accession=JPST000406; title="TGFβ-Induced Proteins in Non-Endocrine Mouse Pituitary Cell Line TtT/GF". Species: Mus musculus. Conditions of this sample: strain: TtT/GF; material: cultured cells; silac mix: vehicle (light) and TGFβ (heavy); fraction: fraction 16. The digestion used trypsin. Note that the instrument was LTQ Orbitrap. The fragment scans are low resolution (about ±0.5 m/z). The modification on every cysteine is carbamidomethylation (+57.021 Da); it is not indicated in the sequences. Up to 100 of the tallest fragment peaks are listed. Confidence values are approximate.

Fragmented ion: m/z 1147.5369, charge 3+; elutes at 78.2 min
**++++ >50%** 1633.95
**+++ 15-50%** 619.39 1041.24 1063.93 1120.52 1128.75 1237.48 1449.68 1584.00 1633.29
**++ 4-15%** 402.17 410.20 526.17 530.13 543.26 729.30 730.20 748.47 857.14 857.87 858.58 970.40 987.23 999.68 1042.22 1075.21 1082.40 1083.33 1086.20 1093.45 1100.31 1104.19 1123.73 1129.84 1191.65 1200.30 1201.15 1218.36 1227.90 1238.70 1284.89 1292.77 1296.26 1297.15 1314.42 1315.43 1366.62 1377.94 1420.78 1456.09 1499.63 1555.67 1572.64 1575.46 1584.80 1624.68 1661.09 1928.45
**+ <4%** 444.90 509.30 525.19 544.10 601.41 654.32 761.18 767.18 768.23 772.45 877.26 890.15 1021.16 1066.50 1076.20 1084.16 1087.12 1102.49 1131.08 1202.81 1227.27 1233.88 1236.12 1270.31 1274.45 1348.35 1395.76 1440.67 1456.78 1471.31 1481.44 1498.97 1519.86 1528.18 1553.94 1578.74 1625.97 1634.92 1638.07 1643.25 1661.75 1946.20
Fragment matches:
* 402.17 = y3
* 530.13 = y4
* 619.39 = y11^2+
* 729.30 = y6
* 857.14 = y7
* 877.26 = y15^2+
* 970.40 = y8
* 987.23 = b11
* 1041.24 = y9
* 1042.22 = y9 isotope
* 1063.93 = y18^2+
* 1100.31 = b12
* 1120.52 = y19^2+
* 1200.30 = b23^2+
* 1227.90 = y21^2+
* 1237.48 = y11
* 1284.89 = y22^2+
* 1314.42 = b14
* 1315.43 = b14 isotope
* 1366.62 = y12
* 1449.68 = y26^2+
* 1456.09 = b28^2+
* 1499.63 = y27^2+
* 1572.64 = b16
* 1584.00 = b30^2+
* 1624.68 = y14
* 1633.95 = b31^2+
First choice: GNNSAVGSNADLTIEEDEEEEPVALQQAQQVR (0.99)
Modifications: none
Elemental formula: C140H226N42O59
Calculated mass: 3439.5975 Da
Intensity explained: 54%
Bonds covered: 20 of 31
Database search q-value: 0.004
Precursor neutral mass: 3439.589 Da
Residues the ladder does not order: G1-A5, G7-A10, P22-V23, Q27-A28